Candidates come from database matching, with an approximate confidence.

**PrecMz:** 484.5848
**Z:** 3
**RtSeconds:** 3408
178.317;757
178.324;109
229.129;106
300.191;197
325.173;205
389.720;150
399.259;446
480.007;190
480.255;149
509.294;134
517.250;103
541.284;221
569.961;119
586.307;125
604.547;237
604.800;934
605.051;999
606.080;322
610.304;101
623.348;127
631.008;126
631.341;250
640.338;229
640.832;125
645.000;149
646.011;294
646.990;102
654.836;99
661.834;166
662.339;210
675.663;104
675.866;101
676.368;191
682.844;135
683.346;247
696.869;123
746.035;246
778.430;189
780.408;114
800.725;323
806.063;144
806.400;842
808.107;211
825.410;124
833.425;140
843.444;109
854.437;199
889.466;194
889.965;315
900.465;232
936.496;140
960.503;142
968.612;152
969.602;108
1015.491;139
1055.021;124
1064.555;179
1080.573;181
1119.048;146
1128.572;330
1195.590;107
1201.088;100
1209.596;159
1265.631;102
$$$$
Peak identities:
* 683.346 = y7+
* 1080.573 = y11+
* 662.339 = y13++
* 325.173 = z3+
* 610.304 = z6+
* 780.408 = z8+
* 936.496 = z10+
* 1064.555 = z11+
* 682.844 = z14++
* 517.250 = c5+
* 843.444 = c9+
* 900.465 = c10+
* 1015.491 = c11+
* 1128.572 = c12+
* 1265.631 = c13+
* 661.834 = c14++
Candidates:
- AGGWQVGLGGDLHGK (prob. 0.99)
Modifications: none | Calculated mass: 1450.7317 Da | Error: +0.6 ppm | Backbone bonds with an ion: 12 of 14 | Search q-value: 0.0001 | Observed mass: 1450.733 Da

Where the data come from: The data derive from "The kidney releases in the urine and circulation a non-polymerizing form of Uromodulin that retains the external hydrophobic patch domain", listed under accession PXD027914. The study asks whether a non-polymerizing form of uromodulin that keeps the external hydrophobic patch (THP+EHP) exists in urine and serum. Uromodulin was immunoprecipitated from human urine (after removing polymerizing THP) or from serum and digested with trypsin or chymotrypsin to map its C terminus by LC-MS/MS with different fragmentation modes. Recorded for this sample: organism: Homo sapiens; method: Orbitrap Fusion Lumos, trypsin digest, EThcD. Proteins were proteolysed with trypsin. Fragmented by EThcD.